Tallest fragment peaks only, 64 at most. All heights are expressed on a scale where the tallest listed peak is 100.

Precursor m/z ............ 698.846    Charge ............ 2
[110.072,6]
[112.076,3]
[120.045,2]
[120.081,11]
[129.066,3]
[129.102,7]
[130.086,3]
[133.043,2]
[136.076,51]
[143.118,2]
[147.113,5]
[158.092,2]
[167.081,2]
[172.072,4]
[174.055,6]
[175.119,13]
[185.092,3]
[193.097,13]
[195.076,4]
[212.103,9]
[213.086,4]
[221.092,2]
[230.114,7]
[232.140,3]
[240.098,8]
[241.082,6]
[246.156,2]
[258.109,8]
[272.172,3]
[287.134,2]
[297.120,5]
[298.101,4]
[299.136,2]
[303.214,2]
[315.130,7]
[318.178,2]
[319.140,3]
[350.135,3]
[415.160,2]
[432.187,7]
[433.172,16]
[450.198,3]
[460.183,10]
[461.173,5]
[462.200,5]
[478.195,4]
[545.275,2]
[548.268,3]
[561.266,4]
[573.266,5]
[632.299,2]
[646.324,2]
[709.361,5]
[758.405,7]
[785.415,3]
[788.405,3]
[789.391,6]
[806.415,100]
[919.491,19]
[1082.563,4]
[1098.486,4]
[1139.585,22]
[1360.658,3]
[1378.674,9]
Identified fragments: y1 at 175.119; y2 at 246.156; y6 at 709.361; y7 at 806.415; y8 at 919.491; y9 at 1082.563; y10 at 1139.585; b2 at 258.109; b3 at 315.130; b4 at 478.195; y1-NH3 at 158.092; y7-H2O at 788.405; y7-NH3 at 789.391; b2-H2O at 240.098; b2-NH3 at 241.082; b3-H2O at 297.120; b3-NH3 at 298.101; b4-H2O at 460.183; b5-H2O at 573.266; a2 at 230.114; a3 at 287.134; a4 at 450.198; internal PS-H2O at 167.081; internal PS at 185.092; internal GY-CO at 193.097; internal GY at 221.092; internal PSN at 299.136; internal EGY at 350.135; internal PSNY at 462.200; internal PSNYV at 561.266; internal PSNYVA at 632.299; imm. Y at 136.076
Rank 1: QEGYIPSNYVAR (near certain)
Formula: C62H93N17O20
Monoisotopic mass: 1395.6783 Da
Matched intensity: 69%
Cleavages seen: 7 of 11
Neutral mass: 1395.677 Da
Order taken from the database: Q1-E2, S7-V10

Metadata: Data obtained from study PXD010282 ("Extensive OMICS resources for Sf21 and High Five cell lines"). Species in the dataset: Spodoptera frugiperda and Trichoplusia ni. The sample: strain: Sf21; material: cells; extract: tryptic peptides, high pH reversed-phase prefractionated; method: MaxQuant Andromeda peak list, HCD FTMS. Proteins were proteolysed with trypsin. Processing: isotope clusters collapsed and converted to charge 1; other peaks left as measured.